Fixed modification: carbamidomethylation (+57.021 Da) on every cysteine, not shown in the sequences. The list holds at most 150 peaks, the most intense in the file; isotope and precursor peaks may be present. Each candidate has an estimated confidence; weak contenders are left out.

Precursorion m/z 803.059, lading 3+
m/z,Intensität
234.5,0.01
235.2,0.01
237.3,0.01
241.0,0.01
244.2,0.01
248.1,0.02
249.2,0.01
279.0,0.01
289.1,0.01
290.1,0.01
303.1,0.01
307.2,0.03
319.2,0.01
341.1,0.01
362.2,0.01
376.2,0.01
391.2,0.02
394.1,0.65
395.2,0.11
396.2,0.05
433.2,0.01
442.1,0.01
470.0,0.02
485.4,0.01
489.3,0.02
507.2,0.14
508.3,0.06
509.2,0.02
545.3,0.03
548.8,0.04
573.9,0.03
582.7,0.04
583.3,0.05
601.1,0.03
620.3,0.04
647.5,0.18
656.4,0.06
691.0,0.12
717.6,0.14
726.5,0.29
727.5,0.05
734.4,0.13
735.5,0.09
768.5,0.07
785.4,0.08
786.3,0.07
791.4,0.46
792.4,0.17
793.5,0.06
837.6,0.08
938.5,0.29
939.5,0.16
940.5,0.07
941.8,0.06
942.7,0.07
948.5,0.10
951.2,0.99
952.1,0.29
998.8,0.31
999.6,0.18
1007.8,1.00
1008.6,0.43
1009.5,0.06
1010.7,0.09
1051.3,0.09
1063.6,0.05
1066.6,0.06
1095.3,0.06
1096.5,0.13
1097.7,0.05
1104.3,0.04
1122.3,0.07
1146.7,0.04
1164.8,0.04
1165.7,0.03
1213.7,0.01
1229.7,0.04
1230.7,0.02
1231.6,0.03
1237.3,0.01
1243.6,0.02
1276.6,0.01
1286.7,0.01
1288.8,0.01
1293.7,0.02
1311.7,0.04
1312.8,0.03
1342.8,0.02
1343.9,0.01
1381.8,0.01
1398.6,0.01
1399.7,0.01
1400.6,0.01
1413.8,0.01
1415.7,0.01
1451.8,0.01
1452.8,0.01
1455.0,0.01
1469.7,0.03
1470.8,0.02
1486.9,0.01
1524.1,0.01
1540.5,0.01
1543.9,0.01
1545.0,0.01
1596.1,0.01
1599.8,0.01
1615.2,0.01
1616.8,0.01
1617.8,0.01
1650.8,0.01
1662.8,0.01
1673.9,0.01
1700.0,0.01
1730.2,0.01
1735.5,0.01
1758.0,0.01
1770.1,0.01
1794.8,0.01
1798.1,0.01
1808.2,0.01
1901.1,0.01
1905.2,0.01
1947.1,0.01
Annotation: [(307.2, "y2"), (394.1, "y3"), (507.2, "y4"), (620.3, "y5"), (734.4, "y6"), (791.4, "y7"), (938.5, "y8"), (1096.5, "y10"), (548.8, "y10^2"), (1243.6, "y11"), (785.4, "b7"), (948.5, "b8"), (1063.6, "b9"), (582.7, "b10^2"), (1311.7, "b11"), (656.4, "b11^2"), (1469.7, "b13"), (837.6, "b15^2"), (951.2, "b17^2"), (1007.8, "b18^2"), (1051.3, "b19^2"), (573.9, "b10-18^2"), (647.5, "b11-18^2"), (691.0, "b12-18^2"), (726.5, "b13-18^2"), (998.8, "b18-18^2"), (395.2, "y3 M+1"), (508.3, "y4 M+1"), (792.4, "y7 M+1"), (939.5, "y8 M+1"), (1097.7, "y10 M+1"), (1312.8, "b11 M+1"), (1470.8, "b13 M+1")]
Candidate: SIDNK[+43.0058]ALYDTFSAFGNILSCK
Estimated confidence: 0.70
Close rivals: [+43.0058]-SIDNKALYDTFSAFGNILSCK (prob. 0.15); something else (prob. 0.15)
Precursor neutral mass: 2406.155 Da

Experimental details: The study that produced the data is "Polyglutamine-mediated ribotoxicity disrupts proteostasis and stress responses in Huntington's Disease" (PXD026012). Species in the dataset: Homo sapiens and Mus musculus. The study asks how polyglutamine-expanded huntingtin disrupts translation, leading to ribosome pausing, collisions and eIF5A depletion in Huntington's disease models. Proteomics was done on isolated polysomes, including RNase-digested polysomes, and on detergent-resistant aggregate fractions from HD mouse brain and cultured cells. Recorded for this sample: method: CID, ion trap MS/MS peak list (MaxQuant). Proteins were cut into peptides with trypsin. The fragment scans are low resolution (about ±0.5 m/z).